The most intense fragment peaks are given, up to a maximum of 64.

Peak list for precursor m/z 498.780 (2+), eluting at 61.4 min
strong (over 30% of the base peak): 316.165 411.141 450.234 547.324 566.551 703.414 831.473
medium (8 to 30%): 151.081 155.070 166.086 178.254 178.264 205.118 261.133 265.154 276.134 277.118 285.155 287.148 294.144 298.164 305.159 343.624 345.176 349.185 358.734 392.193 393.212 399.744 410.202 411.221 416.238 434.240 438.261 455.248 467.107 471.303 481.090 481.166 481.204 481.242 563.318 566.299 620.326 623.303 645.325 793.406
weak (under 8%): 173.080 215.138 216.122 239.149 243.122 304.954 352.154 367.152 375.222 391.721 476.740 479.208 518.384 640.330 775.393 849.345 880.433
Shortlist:
- KSFAIGVQF | almost certain
Mods: none
Explained intensity: 38%
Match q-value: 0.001
From protein: Solute carrier organic anion transporter family member 2A1 (SLCO2A1, Q92959)
Measured neutral mass: 995.545 Da
Order not fixed by the main ion series: K1-A4
Fragment ions: 547.324 [b5]; 831.473 [b8]; 450.234 [y4]; 703.414 [b7]; 294.144 [y2]; 285.155 [int. GVQ]; 166.086 [y1]; 434.240 [b4]; 416.238 [b8(2+)]; 277.118 [y2-17]; 563.318 [y5]; 276.134 [y2-18]; 393.212 [y3]

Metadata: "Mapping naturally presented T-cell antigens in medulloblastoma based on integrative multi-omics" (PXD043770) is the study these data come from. Species sampled: Homo sapiens. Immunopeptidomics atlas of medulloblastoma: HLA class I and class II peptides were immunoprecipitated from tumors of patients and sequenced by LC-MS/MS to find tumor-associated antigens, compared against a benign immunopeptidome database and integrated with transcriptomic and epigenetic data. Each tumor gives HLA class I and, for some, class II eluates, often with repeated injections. Sample details: material: brain tumor tissue; clinical group: medulloblastoma; extract: HLA class I immunoprecipitation (W6/32). The peptides went into the measurement without being digested by a protease. Instrument used: Orbitrap Fusion Lumos. Fragmentation used: CID.